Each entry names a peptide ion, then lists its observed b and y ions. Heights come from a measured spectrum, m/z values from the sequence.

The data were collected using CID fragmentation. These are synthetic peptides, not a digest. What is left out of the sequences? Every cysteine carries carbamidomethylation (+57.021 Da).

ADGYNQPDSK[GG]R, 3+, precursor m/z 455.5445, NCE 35
175.119 5 y1
187.071 17 b2
244.093 3 b3
252.648 2 y3^2
358.688 62 y5^2
407.156 3 b4
417.257 6 y2
422.717 9 y6^2
479.739 65 y7^2
504.289 9 y3
521.199 3 b5
561.270 10 y8^2
589.781 100 y9^2
595.757 1 b10^2
619.316 3 y4
647.295 17 y10^2
649.258 3 b6
716.369 20 y5

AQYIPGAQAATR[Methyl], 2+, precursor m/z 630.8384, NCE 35
200.103 4 b2
363.166 28 b3
393.217 3 y8^2
432.257 1 y4
449.759 2 y9^2
476.250 41 b4
531.291 3 y10^2
560.315 1 y5
573.303 2 b5
688.374 2 y7
701.362 1 b7
785.426 100 y8
898.510 7 y9
1061.574 10 y10

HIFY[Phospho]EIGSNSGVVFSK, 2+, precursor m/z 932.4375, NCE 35
381.213 19 y3
398.219 6 b3
419.227 2 y8^2
462.743 3 y9^2
480.282 19 y4
491.254 3 y10^2
514.218 3 b8^2
547.796 3 y11^2
571.239 3 b9^2
579.350 5 y5
612.317 4 y12^2
614.755 9 b10^2
636.372 11 y6
641.248 10 b4
643.266 10 b11^2
692.800 4 b12^2
723.404 13 y7
742.334 12 b13^2
770.291 32 b5
807.366 9 y14^2
815.869 2 b14^2
837.446 13 y8
859.385 24 b15^2
863.908 8 y15^2
883.375 100 b6
924.479 19 y9
940.396 7 b7
981.500 54 y10
1027.428 7 b8
1094.584 24 y11
1141.471 12 b9
1223.627 16 y12
1228.503 7 b10
1285.525 6 b11
1384.593 25 b12
1466.656 13 y13
1483.662 29 b13
1613.725 54 y14
1630.730 12 b14
1717.762 5 b15
1726.809 3 y15

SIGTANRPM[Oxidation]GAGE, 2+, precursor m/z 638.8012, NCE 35
201.123 3 b2
205.082 5 y2
258.145 3 b3
276.119 1 y3
333.140 5 y4
359.193 4 b4
424.190 1 y8^2
430.230 5 b5
501.245 3 b10^2
510.232 7 y10^2
536.764 58 b11^2
538.743 100 y11^2
544.273 4 b6
565.275 34 b12^2
577.229 39 y6
595.285 4 y12^2
700.374 41 b7
733.330 15 y7
847.373 35 y8
918.410 23 y9
944.462 11 b9
1001.483 3 b10
1019.457 5 y10
1072.520 11 b11
1076.479 34 y11
1129.542 1 b12